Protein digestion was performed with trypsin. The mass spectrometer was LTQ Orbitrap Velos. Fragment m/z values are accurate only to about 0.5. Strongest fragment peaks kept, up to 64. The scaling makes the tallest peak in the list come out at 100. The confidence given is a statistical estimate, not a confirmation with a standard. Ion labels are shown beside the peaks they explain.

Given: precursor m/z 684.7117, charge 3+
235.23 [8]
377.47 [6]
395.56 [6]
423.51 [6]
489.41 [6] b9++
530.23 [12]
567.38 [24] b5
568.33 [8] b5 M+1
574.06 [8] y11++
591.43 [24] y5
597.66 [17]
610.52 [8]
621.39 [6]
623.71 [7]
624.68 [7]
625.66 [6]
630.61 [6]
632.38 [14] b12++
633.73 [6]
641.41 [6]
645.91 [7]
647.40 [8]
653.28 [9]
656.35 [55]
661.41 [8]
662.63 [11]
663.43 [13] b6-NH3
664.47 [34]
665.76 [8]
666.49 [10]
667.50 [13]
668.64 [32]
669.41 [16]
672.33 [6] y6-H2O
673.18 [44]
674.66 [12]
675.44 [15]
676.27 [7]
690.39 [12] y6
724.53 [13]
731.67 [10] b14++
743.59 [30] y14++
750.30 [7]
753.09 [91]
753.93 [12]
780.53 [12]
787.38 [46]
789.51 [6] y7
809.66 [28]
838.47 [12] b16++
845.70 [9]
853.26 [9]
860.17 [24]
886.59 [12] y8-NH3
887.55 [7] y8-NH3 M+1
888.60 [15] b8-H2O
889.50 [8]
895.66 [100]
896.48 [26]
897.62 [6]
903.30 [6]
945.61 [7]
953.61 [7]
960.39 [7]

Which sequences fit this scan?
KEPLVLPEADGNVVTLTEK (confidence 99%)

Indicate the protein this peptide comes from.
K Homology domain-containing protein (BEMITA_LOCUS1791, A0A9P0CAR6), residues 60 to 78.